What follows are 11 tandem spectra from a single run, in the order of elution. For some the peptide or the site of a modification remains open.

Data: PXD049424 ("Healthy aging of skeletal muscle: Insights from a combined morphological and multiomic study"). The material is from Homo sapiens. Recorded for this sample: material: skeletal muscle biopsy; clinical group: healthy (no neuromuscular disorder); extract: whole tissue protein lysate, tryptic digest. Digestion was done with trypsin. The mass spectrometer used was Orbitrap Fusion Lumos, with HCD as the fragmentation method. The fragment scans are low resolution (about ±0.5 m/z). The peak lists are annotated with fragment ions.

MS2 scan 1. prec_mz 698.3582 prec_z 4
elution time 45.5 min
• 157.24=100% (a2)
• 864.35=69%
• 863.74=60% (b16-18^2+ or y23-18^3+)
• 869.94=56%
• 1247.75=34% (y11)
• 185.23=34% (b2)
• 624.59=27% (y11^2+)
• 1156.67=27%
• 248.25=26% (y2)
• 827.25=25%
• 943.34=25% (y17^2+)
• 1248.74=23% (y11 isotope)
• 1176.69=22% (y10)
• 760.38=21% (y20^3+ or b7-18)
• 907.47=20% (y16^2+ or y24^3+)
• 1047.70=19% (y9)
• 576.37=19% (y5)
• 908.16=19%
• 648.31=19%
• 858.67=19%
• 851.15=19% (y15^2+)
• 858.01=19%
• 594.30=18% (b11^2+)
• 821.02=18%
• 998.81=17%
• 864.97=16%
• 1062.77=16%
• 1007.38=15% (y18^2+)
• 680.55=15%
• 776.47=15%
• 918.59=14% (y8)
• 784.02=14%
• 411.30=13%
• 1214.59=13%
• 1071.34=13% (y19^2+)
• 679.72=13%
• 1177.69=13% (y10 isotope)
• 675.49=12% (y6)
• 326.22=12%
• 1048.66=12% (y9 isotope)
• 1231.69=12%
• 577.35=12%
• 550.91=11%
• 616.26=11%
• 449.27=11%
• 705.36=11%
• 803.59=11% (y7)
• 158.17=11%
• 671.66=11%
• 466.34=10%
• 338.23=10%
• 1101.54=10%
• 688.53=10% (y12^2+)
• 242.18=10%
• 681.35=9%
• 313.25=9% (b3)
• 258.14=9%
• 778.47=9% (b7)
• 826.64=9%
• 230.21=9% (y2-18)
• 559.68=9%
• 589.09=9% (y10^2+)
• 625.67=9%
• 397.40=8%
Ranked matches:
- ALQEAHQQALD(-18.01)DLQAEEDKVNTLTK - 60%
- ALQEAHQQALDD(-18.01)LQAEEDKVNTLTK - 25%
From protein: Myosin-7 (MYH7, P12883) | Location: 998-1022

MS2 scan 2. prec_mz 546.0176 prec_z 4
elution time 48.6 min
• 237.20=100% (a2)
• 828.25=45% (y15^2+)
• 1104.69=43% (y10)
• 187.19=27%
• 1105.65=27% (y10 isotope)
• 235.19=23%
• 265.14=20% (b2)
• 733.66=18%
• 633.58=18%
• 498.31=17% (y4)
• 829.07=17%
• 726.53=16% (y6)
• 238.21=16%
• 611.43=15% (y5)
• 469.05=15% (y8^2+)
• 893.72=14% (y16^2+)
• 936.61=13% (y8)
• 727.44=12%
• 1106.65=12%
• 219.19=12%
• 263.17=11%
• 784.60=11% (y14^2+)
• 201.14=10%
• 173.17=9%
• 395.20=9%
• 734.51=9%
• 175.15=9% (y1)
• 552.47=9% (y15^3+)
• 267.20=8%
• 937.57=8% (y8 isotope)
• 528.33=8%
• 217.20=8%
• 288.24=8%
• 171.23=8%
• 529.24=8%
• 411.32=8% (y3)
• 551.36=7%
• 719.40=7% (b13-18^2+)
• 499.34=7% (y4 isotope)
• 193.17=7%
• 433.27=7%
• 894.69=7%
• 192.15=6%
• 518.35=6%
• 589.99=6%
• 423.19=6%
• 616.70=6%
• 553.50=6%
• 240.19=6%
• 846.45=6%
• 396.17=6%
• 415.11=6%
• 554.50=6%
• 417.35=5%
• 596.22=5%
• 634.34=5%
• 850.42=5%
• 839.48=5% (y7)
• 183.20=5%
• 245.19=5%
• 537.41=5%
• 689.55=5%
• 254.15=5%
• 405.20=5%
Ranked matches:
- TYMMSN(+0.98)GYKPAPLDLSHVR - 65%

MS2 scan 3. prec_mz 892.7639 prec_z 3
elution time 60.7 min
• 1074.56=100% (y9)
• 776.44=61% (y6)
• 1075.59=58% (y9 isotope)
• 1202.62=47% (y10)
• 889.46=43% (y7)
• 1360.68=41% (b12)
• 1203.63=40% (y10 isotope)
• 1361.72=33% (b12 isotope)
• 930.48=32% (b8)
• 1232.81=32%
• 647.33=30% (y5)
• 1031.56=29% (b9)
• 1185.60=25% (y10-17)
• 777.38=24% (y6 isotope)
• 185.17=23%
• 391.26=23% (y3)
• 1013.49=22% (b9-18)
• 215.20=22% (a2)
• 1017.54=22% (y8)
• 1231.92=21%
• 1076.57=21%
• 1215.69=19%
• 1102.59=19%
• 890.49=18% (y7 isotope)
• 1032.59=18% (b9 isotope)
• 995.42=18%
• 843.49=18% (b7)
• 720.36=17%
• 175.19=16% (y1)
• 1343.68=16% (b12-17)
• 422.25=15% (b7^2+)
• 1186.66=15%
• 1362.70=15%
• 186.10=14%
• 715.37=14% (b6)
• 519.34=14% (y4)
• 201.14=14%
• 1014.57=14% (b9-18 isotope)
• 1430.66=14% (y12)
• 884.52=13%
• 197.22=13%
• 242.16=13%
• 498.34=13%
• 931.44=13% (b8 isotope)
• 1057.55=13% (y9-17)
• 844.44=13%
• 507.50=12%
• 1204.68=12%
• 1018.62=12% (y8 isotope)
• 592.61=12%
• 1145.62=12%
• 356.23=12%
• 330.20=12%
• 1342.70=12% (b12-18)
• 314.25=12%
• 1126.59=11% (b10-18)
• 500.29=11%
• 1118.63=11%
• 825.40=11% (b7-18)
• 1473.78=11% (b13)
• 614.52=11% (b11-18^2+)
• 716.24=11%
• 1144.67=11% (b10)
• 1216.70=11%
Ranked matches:
- EITSHFQSTLTDIQGQIEQQSER with an M+1 precursor - 50%
- EITSHFQSTLTDIQ(+0.98)GQIEQQSER - 20%
- EITSHFQSTLTDIQGQ(+0.98)IEQQSER - 20%
From protein: Beta-taxilin (TXLNB, Q8N3L3) | Location: 245-267

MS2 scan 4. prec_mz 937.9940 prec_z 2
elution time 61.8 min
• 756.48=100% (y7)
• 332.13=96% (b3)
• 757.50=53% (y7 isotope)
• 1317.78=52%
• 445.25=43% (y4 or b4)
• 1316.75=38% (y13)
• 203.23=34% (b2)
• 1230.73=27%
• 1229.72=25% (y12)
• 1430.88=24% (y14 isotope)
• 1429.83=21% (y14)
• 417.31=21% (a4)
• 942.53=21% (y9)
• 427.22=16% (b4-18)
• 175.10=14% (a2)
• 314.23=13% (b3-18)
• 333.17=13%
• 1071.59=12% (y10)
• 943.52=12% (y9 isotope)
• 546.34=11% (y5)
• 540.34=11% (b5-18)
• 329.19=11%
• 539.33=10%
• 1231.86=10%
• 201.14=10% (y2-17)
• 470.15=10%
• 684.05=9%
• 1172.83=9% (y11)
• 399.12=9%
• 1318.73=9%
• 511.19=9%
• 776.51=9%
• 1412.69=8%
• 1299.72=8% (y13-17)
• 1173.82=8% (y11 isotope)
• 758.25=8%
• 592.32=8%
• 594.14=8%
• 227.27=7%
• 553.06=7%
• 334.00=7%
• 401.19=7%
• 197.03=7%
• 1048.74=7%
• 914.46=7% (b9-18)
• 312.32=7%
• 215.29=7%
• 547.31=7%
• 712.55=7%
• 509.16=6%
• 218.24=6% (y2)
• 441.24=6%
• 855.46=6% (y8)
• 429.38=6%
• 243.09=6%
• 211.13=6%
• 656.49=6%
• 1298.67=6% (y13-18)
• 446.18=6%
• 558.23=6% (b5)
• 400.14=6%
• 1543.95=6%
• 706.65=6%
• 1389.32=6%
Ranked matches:
- MAEILSGTESVPLTQVAK with an M+1 precursor - 40%
- MAEILSGTESVPLTQ(+0.98)VAK - 40%

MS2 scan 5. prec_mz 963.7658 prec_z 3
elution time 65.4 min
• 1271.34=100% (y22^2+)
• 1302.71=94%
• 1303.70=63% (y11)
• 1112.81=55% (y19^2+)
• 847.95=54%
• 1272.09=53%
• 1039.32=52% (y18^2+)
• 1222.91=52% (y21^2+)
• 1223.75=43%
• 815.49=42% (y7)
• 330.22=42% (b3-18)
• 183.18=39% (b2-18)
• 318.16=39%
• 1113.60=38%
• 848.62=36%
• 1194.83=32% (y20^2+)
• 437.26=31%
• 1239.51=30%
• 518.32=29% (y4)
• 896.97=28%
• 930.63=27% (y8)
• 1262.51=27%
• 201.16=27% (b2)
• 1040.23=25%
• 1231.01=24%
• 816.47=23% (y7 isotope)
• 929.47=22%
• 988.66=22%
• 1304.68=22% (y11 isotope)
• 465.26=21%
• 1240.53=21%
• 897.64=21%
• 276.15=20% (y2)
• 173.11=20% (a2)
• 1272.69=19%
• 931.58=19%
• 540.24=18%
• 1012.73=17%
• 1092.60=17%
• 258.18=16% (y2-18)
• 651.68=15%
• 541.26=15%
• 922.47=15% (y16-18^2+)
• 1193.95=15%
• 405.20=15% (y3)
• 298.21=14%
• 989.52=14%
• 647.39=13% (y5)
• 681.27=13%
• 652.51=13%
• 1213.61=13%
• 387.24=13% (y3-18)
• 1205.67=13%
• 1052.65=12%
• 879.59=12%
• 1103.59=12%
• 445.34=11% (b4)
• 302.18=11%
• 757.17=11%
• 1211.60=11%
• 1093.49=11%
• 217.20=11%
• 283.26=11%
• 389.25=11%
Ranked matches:
- VTFPGYFTDSC(+57.02)SSHPLYN(+0.98)PAELEEK - 20%
- VTFPGYFTDSC(+57.02)SSHPLYNPAELEEK with an M+1 precursor - 10%

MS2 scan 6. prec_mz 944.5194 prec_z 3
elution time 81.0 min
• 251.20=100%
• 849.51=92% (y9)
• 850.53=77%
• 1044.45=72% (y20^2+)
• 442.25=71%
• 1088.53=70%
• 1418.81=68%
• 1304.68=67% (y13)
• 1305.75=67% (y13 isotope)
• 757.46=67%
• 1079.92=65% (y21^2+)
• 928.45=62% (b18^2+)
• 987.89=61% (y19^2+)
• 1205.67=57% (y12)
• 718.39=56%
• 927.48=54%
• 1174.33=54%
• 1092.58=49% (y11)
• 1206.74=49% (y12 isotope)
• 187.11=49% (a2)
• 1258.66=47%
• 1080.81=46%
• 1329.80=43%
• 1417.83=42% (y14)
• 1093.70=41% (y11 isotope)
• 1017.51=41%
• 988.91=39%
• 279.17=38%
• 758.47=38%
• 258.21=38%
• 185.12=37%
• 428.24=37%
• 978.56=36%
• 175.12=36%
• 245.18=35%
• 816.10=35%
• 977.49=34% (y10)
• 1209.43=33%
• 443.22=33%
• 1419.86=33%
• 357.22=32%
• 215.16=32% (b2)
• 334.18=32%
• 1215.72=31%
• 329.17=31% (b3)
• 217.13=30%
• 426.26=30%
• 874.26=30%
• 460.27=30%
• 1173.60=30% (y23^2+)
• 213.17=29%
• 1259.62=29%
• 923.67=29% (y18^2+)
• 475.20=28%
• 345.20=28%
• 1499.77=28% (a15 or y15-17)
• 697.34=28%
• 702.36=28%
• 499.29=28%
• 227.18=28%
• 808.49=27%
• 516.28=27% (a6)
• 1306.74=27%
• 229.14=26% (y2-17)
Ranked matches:
- LTNSAGEAIETLN(+0.98)VIVLDKPGPPTGPVK - 75%

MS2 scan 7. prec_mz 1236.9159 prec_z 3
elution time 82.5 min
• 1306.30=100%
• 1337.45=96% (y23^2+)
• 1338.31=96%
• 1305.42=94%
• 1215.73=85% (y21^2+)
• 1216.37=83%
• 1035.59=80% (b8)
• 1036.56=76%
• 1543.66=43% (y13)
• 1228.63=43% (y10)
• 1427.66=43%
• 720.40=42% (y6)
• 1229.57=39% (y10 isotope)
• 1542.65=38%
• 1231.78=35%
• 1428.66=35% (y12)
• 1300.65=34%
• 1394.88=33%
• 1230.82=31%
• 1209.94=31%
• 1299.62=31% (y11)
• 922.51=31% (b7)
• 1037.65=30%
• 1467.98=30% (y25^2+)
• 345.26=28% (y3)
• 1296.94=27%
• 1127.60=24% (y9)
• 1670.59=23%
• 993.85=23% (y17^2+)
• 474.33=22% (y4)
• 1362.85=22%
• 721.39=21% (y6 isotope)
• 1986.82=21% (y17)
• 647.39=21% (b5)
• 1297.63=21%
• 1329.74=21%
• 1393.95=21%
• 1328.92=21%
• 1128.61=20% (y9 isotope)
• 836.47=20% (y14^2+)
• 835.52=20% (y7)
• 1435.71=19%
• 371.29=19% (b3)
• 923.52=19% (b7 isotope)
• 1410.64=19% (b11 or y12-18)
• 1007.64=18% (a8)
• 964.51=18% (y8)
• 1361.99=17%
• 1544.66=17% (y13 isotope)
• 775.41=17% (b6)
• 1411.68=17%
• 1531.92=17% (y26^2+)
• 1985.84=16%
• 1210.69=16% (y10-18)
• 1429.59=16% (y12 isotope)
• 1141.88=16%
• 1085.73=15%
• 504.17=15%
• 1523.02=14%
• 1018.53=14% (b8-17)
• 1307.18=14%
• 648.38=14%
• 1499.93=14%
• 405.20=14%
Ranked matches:
- KIEFEQFLPM(+15.99)MQAISNNKDQ(+0.98)ATYEDFVEGLR - 30%
- KIEFEQFLP(+15.99)MMQAISNNKDQ(+0.98)ATYEDFVEGLR - 25%
- KIEFEQFLPM(+15.99)MQAISN(+0.98)NKDQATYEDFVEGLR - 10%
- KIEFEQFLPM(+15.99)MQAISNN(+0.98)KDQATYEDFVEGLR - 10%

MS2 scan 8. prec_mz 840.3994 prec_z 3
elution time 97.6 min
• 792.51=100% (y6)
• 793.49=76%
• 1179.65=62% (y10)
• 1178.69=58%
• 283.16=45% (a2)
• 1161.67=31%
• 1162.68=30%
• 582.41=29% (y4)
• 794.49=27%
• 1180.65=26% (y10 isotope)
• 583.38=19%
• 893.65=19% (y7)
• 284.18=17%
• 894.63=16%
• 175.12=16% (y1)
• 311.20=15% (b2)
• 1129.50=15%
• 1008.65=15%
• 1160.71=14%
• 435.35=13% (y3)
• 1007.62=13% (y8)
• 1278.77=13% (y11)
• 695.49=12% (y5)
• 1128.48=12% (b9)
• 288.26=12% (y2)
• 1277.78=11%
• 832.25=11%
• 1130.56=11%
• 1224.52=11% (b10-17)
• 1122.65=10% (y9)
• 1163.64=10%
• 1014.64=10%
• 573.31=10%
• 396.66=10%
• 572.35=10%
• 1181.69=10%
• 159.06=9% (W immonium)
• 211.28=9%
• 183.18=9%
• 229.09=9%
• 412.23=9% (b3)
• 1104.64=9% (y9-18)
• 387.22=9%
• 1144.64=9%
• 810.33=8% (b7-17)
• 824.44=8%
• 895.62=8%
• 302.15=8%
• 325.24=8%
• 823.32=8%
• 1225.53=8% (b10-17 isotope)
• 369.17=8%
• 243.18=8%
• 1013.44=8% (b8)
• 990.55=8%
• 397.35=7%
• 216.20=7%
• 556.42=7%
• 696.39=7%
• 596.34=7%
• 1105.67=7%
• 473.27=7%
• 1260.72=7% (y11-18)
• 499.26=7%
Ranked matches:
- FYTEDGNWDLVGN(+0.98)NTPIFFIR - 55%
- FYTEDGNWDLVGNN(+0.98)TPIFFIR - 40%

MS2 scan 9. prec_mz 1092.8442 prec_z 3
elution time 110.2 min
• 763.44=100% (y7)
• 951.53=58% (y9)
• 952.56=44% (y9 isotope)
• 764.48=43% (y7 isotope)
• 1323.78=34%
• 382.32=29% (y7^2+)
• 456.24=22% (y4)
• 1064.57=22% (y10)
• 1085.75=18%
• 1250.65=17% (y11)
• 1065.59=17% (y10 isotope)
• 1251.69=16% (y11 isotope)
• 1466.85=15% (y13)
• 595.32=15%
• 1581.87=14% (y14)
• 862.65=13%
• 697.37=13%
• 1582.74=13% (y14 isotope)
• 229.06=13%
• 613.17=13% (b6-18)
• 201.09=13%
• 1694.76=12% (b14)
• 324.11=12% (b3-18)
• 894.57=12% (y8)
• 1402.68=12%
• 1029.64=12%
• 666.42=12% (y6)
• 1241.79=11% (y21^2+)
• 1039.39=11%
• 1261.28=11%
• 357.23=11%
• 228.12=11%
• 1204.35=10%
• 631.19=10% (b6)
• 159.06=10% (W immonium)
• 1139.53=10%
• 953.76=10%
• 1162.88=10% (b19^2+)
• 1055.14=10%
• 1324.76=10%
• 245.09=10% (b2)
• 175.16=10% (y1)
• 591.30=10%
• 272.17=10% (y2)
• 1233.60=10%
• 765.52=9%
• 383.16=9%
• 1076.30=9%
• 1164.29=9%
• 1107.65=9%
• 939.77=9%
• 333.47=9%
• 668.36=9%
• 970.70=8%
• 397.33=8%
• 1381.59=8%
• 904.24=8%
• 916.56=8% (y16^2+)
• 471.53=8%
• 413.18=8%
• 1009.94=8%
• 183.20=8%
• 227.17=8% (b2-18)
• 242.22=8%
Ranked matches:
- EDPMSAYFLQFDHLDSEWLGMPPLPSPR with an M+1 precursor - 75%
- EDPMSAYFLQ(+0.98)FDHLDSEWLGMPPLPSPR - 20%
From protein: Kelch-like protein 40 (KLHL40, Q2TBA0) | Location: 375-402

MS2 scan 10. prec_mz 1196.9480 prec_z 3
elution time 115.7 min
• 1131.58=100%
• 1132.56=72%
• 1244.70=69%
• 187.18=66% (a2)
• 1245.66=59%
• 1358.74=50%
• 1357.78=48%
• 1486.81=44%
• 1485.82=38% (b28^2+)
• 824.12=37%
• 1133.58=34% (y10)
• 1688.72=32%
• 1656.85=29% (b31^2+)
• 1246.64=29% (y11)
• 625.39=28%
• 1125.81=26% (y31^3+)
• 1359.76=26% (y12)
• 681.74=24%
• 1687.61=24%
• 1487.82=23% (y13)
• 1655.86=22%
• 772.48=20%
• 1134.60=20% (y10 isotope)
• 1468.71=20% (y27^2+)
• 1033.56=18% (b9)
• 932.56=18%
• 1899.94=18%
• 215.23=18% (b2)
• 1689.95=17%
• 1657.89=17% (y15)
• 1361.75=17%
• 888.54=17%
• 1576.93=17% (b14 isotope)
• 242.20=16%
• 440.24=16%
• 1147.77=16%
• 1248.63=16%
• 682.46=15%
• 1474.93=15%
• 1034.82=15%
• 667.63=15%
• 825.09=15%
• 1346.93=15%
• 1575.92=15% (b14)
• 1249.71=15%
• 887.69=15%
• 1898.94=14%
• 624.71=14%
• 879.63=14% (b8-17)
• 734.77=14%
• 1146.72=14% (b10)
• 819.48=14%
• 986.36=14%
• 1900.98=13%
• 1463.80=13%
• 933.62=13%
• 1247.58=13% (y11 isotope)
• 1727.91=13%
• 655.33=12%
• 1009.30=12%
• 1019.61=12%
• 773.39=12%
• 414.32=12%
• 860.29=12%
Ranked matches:
- TLPTLQELHLSDNLLGDAGLQLLCEGLLDPQCR - 85%
Monoisotopic mass: 3587.8328 Da | From protein: Ribonuclease inhibitor (RNH1, P13489) | Location: 111-143 | Order taken from the database: T1-L2, P3-Q6, E7-H9, S11-L14, L15-A18, G19-L20, C24-L28, D29-Q31, C32-R33

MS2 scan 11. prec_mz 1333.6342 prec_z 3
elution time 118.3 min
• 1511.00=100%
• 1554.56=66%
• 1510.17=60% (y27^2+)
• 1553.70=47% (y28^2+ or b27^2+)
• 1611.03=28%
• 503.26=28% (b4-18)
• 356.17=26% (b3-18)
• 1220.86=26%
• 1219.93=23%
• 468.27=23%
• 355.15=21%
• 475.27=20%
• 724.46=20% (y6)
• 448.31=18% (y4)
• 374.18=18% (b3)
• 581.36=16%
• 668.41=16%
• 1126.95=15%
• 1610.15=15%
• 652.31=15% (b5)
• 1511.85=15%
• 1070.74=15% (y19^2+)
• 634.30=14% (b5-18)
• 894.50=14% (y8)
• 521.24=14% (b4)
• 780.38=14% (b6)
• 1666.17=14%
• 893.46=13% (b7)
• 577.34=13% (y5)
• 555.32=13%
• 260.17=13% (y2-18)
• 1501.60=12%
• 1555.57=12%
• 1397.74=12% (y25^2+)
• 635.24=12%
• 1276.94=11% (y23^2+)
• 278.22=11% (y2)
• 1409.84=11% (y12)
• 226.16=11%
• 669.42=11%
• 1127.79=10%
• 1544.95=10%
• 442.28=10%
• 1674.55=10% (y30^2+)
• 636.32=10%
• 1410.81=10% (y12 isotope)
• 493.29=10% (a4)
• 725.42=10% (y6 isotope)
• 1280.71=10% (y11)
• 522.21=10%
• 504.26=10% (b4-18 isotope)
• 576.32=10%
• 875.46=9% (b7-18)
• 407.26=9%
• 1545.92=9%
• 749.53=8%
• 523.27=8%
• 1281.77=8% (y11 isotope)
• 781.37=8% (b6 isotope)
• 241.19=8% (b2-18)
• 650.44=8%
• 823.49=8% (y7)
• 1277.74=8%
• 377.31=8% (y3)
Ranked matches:
- EEDFMQLSPQELISVISN(+0.98)DSLNVEKEEAVFEAVMK - 40%
- EEDFMQLSPQELISVISNDSLN(+0.98)VEKEEAVFEAVMK - 40%
From protein: Kelch-like protein 41 (KLHL41, O60662) | Location: 168-202